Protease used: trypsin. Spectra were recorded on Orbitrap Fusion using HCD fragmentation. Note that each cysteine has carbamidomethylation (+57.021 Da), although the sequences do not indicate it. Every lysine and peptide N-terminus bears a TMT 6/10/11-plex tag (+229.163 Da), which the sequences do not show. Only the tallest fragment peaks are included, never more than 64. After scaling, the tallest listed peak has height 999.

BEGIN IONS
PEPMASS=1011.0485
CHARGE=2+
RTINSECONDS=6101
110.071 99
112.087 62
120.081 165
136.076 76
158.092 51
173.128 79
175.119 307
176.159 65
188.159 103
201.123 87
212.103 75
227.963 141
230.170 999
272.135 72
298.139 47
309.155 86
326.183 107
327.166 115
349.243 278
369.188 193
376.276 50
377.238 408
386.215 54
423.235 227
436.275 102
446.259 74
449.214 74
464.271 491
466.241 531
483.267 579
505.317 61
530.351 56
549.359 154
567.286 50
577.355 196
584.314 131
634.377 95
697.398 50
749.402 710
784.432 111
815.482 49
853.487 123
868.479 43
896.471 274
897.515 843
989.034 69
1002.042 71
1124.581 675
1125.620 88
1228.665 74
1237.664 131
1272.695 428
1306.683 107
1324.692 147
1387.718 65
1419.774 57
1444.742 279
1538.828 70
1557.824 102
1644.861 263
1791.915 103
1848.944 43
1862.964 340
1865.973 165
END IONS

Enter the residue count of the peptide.
16 residues in total.

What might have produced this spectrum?
FSIGDFLDISITPPNR (prob. 99%)

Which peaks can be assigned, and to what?
112.087: imm(R-17)
120.081: imm(F)
158.092: y1-17
173.128: int. SI-28
175.119: y1
201.123: int. SI
212.103: int. PN
230.170: cleaved tag
272.135: y2-17
309.155: int. PPN
349.243: a1
369.188: y3-17
377.238: b1
386.215: y3
436.275: a2
446.259: b2-18
464.271: b2
466.241: y4-17
483.267: y4
549.359: a3
567.286: y5-17
577.355: b3
584.314: y5
634.377: b4
697.398: y6
749.402: b5
784.432: y7
868.479: a6
896.471: b6
897.515: y8
1002.042: precursor-18^2
1124.581: b8
1125.620: y10
1237.664: b9
1272.695: y11
1306.683: b10-18
1324.692: b10
1387.718: y12
1419.774: b11-18
1444.742: y13
1538.828: b12
1557.824: y14
1644.861: y15

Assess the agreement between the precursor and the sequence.
A theoretical m/z of 1011.0489 puts the error at -0.4 ppm.

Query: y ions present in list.
y1, y3, y4, y5, y6, y7, y8, y10, y11, y12, y13, y14 and y15.

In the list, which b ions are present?
b1, b2, b3, b4, b5, b6, b8, b9, b10 and b12.